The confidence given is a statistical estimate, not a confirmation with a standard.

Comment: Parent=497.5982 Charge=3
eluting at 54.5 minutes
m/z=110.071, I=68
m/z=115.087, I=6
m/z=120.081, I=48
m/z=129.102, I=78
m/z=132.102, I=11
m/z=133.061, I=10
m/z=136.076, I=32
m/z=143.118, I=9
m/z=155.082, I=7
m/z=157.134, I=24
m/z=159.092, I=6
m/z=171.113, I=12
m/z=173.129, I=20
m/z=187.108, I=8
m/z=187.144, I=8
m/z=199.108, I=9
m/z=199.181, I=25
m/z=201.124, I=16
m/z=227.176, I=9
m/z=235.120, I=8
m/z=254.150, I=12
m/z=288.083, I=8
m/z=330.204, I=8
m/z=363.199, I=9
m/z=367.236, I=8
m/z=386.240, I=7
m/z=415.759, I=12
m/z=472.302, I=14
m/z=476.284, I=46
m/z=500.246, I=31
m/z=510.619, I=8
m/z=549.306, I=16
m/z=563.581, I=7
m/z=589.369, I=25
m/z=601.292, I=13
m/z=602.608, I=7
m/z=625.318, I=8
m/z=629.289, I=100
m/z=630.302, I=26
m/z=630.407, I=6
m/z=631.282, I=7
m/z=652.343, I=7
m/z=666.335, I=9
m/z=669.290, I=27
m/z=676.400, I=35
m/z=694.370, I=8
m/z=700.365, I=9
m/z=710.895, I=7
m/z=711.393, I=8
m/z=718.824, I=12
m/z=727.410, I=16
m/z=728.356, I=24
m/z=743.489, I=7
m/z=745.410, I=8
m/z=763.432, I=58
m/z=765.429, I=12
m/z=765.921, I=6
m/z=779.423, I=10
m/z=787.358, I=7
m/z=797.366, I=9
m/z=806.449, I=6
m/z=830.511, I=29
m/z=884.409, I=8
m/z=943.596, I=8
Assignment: RDIDEVSSLLRTS (near certain)
Calculated mass: 1489.7736 Da | Precursor mass error: -0.6 ppm | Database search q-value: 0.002 | Source protein: T-complex protein 1 subunit theta (CCT8, P50990) | Organism: Homo sapiens | Order not fixed by the main ion series: R1-D4, R11-S13
What each peak is:
m/z=110.071, I=68 n/a
m/z=115.087, I=6 n/a
m/z=120.081, I=48 n/a
m/z=129.102, I=78 n/a
m/z=132.102, I=11 n/a
m/z=133.061, I=10 n/a
m/z=136.076, I=32 n/a
m/z=143.118, I=9 n/a
m/z=155.082, I=7 n/a
m/z=157.134, I=24 n/a
m/z=159.092, I=6 n/a
m/z=171.113, I=12 n/a
m/z=173.129, I=20 n/a
m/z=187.108, I=8 n/a
m/z=187.144, I=8 n/a
m/z=199.108, I=9 n/a
m/z=199.181, I=25 n/a
m/z=201.124, I=16 n/a
m/z=227.176, I=9 n/a
m/z=235.120, I=8 n/a
m/z=254.150, I=12 n/a
m/z=288.083, I=8 n/a
m/z=330.204, I=8 n/a
m/z=363.199, I=9 y3
m/z=367.236, I=8 n/a
m/z=386.240, I=7 n/a
m/z=415.759, I=12 n/a
m/z=472.302, I=14 n/a
m/z=476.284, I=46 y4
m/z=500.246, I=31 b4
m/z=510.619, I=8 n/a
m/z=549.306, I=16 n/a
m/z=563.581, I=7 n/a
m/z=589.369, I=25 y5
m/z=601.292, I=13 a5
m/z=602.608, I=7 n/a
m/z=625.318, I=8 n/a
m/z=629.289, I=100 b5
m/z=630.302, I=26 n/a
m/z=630.407, I=6 n/a
m/z=631.282, I=7 n/a
m/z=652.343, I=7 n/a
m/z=666.335, I=9 n/a
m/z=669.290, I=27 n/a
m/z=676.400, I=35 y6
m/z=694.370, I=8 n/a
m/z=700.365, I=9 a6
m/z=710.895, I=7 n/a
m/z=711.393, I=8 n/a
m/z=718.824, I=12 n/a
m/z=727.410, I=16 n/a
m/z=728.356, I=24 b6
m/z=743.489, I=7 n/a
m/z=745.410, I=8 n/a
m/z=763.432, I=58 y7
m/z=765.429, I=12 n/a
m/z=765.921, I=6 n/a
m/z=779.423, I=10 n/a
m/z=787.358, I=7 n/a
m/z=797.366, I=9 n/a
m/z=806.449, I=6 n/a
m/z=830.511, I=29 n/a
m/z=884.409, I=8 b8-H2O
m/z=943.596, I=8 n/a
Probable second peptide in the scan: GSKIYVDDGLISLQVKQK (4+), giving 386.240 b4; 549.306 b5; 830.511 y7; 943.596 y8

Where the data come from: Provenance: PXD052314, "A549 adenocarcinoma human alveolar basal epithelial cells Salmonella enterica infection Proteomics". The study's record names Escherichia coli and Homo sapiens. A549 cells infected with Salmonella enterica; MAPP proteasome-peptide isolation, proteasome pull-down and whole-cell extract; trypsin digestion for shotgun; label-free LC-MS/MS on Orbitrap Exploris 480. Sample details: strain: A549; material: cells. The peptides went into the measurement without being digested by a protease. Tandem mass spectra were obtained on Orbitrap Exploris 480 by means of HCD fragmentation.